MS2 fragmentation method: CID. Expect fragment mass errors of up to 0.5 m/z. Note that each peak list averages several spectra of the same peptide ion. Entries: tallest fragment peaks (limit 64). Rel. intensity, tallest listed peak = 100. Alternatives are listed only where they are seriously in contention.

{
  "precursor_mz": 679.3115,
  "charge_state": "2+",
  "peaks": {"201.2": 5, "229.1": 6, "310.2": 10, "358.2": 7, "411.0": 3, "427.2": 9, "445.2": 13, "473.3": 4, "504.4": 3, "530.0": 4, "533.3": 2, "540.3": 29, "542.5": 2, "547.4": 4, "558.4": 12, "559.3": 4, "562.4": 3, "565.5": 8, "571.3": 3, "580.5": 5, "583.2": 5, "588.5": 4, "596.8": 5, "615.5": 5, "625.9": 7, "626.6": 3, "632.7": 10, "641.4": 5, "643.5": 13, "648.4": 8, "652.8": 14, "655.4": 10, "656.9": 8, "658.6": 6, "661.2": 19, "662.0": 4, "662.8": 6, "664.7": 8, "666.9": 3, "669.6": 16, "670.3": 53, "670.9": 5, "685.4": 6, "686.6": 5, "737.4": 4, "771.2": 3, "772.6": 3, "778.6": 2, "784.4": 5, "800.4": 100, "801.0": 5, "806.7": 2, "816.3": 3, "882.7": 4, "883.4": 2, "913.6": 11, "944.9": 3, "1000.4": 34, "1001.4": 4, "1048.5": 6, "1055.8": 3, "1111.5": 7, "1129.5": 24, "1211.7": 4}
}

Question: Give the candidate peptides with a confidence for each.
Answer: DIESLDPDYYK (near certain, 99%)

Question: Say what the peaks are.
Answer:
- 201.2: a2
- 229.1: b2
- 310.2: y2
- 358.2: b3
- 427.2: b4-H2O
- 445.2: b4
- 473.3: y3
- 540.3: b5-H2O
- 558.4: b5
- 559.3: b5 M+1
- 565.5: y9^2
- 571.3: y4-NH3
- 655.4: b6-H2O
- 670.3: precursor-H2O^2
- 685.4: y5
- 800.4: y6
- 913.6: y7
- 1000.4: y8
- 1001.4: y8 M+1
- 1048.5: b9
- 1111.5: y9-H2O
- 1129.5: y9
- 1211.7: b10